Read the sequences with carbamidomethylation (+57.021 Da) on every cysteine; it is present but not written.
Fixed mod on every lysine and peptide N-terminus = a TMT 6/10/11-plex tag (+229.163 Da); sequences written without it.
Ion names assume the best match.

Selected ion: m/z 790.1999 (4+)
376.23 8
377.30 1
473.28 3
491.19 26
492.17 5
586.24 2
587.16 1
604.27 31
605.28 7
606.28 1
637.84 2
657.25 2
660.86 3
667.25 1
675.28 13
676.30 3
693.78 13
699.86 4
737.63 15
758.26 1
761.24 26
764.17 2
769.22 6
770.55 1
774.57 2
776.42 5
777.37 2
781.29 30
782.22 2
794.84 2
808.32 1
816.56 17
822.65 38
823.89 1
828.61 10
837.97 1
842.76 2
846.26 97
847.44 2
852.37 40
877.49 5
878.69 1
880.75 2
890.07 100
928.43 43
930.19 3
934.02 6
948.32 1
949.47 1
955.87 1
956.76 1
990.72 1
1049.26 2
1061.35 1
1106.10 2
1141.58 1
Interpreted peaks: 376.23 [y1 +K]; 491.19 [y2 +D]; 604.27 [y3 +L]; 675.28 [y4 +A]; 776.42 [y5 +T]; 877.49 [y6 +T]; 1049.26 [b17^2+]; 761.24 [b19^3+ +IA]; 828.61 [b21^3+ +TT]; 852.37 [b22^3+ +A]; 890.07 [b23^3+ +L]; 928.43 [b24^3+ +D]; 473.28 [y2-18]; 769.22 [b5-17]; 737.63 [b18^3+ or y13^2+]; 377.30 [y1 isotope]; 492.17 [y2 isotope]; 605.28 [y3 isotope]; 676.30 [y4 isotope]; 777.37 [y5 isotope]
Candidates: {"HFNTGPKPSSTAAGVSVIATTALDK": "90%"}
Modifications: only the fixed ones | Chemical formula: C132[13C]12H236N33[15N]3O42 | Precursor mass error: -1.5 ppm | Share of listed intensity explained: 58% | Bond coverage: 7 of 24 | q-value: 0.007 | Order taken from the database: H1-V17, I18-A19

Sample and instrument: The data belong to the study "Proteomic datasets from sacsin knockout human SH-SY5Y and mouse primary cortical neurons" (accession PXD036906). The biological material was derived from Mus musculus. Enzymatic digestion was performed using trypsin. Precursors were fragmented using CID. Fragment masses are of low resolution, good to about 0.5 m/z.